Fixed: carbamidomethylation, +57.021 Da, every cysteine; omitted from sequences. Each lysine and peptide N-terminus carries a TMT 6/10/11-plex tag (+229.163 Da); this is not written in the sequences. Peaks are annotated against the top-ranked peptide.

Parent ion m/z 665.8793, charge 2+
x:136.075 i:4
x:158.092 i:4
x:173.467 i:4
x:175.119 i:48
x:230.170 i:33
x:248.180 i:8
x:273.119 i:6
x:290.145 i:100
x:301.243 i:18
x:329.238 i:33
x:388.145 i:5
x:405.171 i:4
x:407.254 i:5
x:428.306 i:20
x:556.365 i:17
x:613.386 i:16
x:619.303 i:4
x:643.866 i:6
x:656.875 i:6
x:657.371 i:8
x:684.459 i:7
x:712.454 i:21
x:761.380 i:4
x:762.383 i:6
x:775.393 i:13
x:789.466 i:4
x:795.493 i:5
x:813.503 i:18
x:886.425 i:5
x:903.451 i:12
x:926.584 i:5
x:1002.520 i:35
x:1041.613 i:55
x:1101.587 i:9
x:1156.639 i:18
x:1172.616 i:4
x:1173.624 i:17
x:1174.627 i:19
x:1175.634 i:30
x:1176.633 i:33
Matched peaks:
175.119	y_1 +R
290.145	y_2 +D
405.171	y_3 +D
619.303	y_5 +TI
775.393	y_7 +GV
903.451	y_8 +Q
1002.520	y_9 +V
329.238	b_1 +V
428.306	b_2 +V
556.365	b_3 +Q
613.386	b_4 +G
712.454	b_5 +V
813.503	b_6 +T
926.584	b_7 +I
1041.613	b_8 +D
1156.639	b_9 +D
158.092	y_1-NH3
273.119	y_2-NH3
388.145	y_3-NH3
886.425	y_8-NH3
795.493	b_6-H2O
301.243	a_1
684.459	a_5
656.875	precursor-H2O 2+
657.371	precursor-NH3 2+
230.170	cleaved tag
Potential peptides:
- VVQGVTIDDR (99%)
Modifications: only the fixed ones | Precursor mass error: -1.1 ppm | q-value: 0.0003 | Protein's organism: Chaetomium thermophilum | Neutral mass: 1329.744 Da | Stretches of unproven order: none

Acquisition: The biological material was derived from Thermochaetoides thermophila. Enzymatic digestion was performed using trypsin. The instrument was Q Exactive Plus, and the fragmentation method was HCD.